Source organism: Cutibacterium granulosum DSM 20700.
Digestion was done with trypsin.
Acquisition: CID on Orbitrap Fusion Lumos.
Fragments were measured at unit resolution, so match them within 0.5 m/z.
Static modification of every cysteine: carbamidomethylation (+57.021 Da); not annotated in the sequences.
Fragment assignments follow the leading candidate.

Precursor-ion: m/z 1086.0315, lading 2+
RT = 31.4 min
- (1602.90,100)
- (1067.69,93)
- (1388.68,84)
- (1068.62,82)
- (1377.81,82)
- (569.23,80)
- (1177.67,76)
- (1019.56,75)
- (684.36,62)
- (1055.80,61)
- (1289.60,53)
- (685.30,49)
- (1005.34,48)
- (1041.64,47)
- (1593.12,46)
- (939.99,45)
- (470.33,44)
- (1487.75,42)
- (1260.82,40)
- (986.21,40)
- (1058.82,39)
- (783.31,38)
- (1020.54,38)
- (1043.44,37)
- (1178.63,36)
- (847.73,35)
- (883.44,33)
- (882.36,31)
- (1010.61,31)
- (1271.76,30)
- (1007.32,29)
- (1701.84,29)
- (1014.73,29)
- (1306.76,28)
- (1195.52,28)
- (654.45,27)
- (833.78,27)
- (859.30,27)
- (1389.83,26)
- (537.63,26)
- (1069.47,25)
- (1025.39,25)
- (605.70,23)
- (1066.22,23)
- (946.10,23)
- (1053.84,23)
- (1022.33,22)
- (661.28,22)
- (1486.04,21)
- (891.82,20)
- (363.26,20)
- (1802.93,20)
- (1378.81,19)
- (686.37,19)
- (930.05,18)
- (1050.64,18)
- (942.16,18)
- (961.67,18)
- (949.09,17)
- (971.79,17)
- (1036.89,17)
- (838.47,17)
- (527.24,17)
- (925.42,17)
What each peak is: 470.33 is y4 | 569.23 is y5 +V | 684.36 is y6 +D | 783.31 is y7 +V | 882.36 is y8 +V | 1019.56 is y9 +H | 1177.67 is y11 +GT | 1306.76 is y12 +E | 1377.81 is y13 +A | 847.73 is y16++ +TSQ | 1289.60 is b12 | 1388.68 is b13 +V | 1487.75 is b14 +V | 1602.90 is b15 +D | 1701.84 is b16 +V | 1802.93 is b17 +T | 838.47 is y16-H2O++ | 363.26 is a3 | 1020.54 is y9 iso1 | 1178.63 is y11 iso1 | 1378.81 is y13 iso1 | 1389.83 is b13 iso1
Suggested sequence: YNLSTSQAEGTHVVDVTGHR
Estimated confidence: firm, 99%
Other candidates: nothing close
Modified residues: none
Precursor mass error: +3.7 ppm
Cleavages seen: 11 of 19
Neutral mass: 2170.048 Da
Order not shown by the fragments: Y1-S4, T5-Q7, G10-T11, G18-R20